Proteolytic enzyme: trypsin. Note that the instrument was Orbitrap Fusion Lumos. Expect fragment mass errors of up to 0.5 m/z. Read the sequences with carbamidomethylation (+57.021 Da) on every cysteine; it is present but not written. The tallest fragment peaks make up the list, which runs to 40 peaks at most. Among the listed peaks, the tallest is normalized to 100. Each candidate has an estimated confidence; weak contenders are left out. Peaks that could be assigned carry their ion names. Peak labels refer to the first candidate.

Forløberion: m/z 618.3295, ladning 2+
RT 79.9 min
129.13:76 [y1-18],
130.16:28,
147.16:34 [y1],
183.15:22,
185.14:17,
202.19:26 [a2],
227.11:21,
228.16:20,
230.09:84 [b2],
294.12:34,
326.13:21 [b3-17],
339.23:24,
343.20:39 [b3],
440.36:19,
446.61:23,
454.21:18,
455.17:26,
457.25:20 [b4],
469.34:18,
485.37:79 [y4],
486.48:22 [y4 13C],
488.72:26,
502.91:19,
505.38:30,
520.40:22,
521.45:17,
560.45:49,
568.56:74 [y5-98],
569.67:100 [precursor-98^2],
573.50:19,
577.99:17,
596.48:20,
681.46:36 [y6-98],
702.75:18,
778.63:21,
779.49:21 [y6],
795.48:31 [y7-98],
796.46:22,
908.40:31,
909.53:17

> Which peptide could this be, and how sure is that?
#1 NDLNLT[Phospho]PLKK (0.99)

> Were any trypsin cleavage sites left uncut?
It contains 1, located after K9.

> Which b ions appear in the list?
b2, b3 and b4.

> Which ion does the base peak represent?
m/z 569.67 is identified as precursor-98^2, representing the whole peptide after loss of phosphoric acid.

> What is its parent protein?
Ino eighty subunit 1 (IES1, P43579), residues 562 to 571.